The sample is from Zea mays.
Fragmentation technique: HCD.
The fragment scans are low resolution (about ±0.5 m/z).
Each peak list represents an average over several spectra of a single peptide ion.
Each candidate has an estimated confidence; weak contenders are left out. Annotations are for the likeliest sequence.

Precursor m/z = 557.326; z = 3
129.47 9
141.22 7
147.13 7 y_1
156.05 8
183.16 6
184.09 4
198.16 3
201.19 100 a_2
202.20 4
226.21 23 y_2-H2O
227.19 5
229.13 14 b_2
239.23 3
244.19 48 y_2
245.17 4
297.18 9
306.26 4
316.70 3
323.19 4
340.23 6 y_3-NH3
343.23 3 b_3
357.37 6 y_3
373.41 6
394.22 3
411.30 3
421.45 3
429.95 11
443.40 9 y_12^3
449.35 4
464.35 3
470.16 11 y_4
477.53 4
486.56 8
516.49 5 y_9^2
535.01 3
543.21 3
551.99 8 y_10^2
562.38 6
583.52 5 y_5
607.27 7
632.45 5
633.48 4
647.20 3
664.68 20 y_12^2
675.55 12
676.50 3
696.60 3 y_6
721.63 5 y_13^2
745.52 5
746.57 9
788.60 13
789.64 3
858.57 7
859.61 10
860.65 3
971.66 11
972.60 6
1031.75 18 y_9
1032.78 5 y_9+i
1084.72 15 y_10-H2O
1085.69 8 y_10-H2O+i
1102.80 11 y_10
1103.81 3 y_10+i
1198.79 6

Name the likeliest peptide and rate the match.
DINPQAPTHILIIPK (0.99)